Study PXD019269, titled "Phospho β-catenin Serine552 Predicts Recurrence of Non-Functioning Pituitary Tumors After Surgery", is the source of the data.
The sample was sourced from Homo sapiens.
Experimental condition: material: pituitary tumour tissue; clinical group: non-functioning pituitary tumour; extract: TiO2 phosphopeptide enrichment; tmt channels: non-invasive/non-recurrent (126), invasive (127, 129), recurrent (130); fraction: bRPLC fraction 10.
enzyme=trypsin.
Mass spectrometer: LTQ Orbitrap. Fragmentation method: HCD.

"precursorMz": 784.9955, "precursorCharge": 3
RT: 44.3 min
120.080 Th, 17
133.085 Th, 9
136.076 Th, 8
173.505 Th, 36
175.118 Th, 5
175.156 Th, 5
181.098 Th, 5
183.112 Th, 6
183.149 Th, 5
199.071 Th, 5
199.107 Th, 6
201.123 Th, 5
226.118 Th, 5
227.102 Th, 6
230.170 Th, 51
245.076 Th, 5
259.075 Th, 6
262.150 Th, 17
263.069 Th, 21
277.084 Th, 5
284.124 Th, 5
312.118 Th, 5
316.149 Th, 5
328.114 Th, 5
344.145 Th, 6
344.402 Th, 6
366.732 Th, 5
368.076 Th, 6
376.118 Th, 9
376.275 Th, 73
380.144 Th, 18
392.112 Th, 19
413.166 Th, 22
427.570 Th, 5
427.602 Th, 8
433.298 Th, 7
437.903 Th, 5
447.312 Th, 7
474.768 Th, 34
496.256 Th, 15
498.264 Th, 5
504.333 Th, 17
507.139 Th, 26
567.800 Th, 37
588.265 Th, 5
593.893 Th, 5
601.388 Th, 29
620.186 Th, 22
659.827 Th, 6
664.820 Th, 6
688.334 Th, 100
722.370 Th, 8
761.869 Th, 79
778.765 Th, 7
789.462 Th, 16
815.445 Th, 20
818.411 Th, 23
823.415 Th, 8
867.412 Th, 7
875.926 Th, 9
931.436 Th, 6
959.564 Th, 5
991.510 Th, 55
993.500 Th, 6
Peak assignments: y1 = 376.275; y4^2+ = 366.732; y6^2+ = 474.768; y8^2+ = 567.800; b3 = 376.118; b5 = 620.186; y10-98^2+ = 659.827; y11-98^2+ = 688.334; y12-98^2+ = 761.869; y13-98^2+ = 818.411; y14-98^2+ = 875.926; b3-64 = 312.118; int ED = 245.076; int M[Oxidation]E-18 = 259.075; int DM[Oxidation] = 263.069; int M[Oxidation]E = 277.084; int DM[Oxidation]E = 392.112; int DM[Oxidation]ED = 507.139; imm. F = 120.080; cleaved tag = 230.170
Candidate: [Acetyl]-ADM[Oxidation]EDLFGS[Phospho]DADSEAERK[TMT6plex]
Confidence: confident, 99%
Elemental formula: C90[13C]4H147N23[15N]O42PS
Precursor mass error: -0.9 ppm
Matched intensity: 55%
Bond coverage: 6 of 17
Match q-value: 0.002
From protein: RNA polymerase-associated protein LEO1 (LEO1, Q8WVC0)
Protein's organism: Homo sapiens